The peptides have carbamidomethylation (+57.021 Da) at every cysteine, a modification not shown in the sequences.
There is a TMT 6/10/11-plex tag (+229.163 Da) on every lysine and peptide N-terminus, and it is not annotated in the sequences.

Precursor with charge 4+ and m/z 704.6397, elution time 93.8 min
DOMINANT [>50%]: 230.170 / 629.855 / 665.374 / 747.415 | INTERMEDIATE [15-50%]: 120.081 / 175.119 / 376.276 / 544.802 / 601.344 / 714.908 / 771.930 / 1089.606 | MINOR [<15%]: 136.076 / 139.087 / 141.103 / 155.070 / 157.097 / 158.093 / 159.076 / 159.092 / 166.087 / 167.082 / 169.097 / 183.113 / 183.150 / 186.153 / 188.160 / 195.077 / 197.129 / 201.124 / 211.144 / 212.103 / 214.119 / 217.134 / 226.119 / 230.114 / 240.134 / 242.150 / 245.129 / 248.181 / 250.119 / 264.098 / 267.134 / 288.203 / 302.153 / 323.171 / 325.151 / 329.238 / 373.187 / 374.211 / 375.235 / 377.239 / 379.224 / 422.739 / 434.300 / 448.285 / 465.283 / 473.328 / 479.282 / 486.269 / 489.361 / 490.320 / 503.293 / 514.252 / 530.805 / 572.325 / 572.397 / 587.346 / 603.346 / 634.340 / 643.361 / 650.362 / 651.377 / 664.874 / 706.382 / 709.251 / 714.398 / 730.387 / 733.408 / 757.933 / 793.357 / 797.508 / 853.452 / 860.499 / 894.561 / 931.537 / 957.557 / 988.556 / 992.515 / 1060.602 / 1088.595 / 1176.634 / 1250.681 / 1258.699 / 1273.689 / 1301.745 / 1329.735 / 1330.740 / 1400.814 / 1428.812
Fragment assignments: imm(F) = 120.081; y1-NH3 = 158.093; internal-TG = 159.076; y1 = 175.119; internal-SL-H2O = 183.113; internal-LP-CO = 183.150; internal-SL = 201.124; internal-LP = 211.144; internal-NP = 212.103; internal-VN = 214.119; internal-PF-CO = 217.134; internal-TGA = 230.114; intact tag = 230.170; internal-LGA = 242.150; internal-PF = 245.129; y2 = 288.203; internal-MLG = 302.153; internal-PFQ = 373.187; y6²⁺ = 374.211; y3 = 375.235; b4²⁺ = 379.224; b5²⁺ = 422.739; b6²⁺ = 479.282; y4-NH3 = 486.269; y4 = 503.293; b7²⁺ = 544.802; b8²⁺ = 601.344; b9²⁺ = 629.855; y5 = 650.362; b10²⁺ = 665.374; b11²⁺ = 714.908; y6-NH3 = 730.387; y6 = 747.415; b12²⁺ = 771.930; y7 = 860.499; y8 = 931.537; b6 = 957.557; y9 = 988.556; a7 = 1060.602; b7 = 1088.595; y10 = 1089.606; y11 = 1176.634; b9 = 1258.699; y12 = 1273.689; a10 = 1301.745; b10 = 1329.735; b10 iso1 = 1330.740; a11 = 1400.814; b11 = 1428.812
Proposed sequence: IREESLMLGAVNPSTGALPFQSLR
Estimated probability: 0.99
Also possible: none found
Formula: C121[13C]4H208N33[15N]O37S
Calculated monoisotopic mass: 2814.5265 Da
Cleavages seen: 20 of 23
Source protein: Guanidino acid hydrolase, mitochondrial (Agmat, A2AS89)
Taxon: Mus musculus
Order taken from the database: I1-E4

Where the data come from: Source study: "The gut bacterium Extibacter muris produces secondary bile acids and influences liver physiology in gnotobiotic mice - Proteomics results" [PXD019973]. Source organism: Mus musculus. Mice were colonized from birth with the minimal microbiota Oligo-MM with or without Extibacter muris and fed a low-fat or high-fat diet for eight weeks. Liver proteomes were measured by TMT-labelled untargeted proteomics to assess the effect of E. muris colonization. Sample conditions: material: liver. Peptides were produced with trypsin as the protease. Note that the instrument was Q Exactive HF.